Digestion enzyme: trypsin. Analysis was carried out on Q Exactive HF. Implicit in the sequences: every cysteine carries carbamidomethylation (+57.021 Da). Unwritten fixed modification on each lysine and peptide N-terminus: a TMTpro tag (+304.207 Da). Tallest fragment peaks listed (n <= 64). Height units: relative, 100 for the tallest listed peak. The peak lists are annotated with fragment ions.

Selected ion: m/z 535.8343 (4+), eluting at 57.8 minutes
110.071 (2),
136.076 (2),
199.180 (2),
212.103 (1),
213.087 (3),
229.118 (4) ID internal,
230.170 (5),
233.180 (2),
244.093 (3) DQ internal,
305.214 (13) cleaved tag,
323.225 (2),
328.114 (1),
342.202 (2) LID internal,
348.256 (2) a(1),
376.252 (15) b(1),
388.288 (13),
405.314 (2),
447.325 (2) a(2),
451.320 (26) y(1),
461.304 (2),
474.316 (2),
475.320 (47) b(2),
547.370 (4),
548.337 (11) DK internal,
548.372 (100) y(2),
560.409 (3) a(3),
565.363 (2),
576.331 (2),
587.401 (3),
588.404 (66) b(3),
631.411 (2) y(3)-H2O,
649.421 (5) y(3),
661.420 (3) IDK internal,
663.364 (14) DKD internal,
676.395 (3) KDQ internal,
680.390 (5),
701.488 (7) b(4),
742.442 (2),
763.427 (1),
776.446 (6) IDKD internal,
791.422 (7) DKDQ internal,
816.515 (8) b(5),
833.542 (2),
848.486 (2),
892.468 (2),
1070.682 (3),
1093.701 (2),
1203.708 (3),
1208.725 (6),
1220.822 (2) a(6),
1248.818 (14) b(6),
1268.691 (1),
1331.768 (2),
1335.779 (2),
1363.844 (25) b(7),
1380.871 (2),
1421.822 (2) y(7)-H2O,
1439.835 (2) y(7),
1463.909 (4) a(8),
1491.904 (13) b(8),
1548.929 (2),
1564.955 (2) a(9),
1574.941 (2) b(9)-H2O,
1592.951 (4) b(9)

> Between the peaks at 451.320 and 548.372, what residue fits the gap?
The separation is 97.052, consistent with proline (P) at residue mass 97.053.

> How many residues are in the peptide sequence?
Residues: 11.

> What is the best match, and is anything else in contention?
AVLIDKDQTPK, probability 99%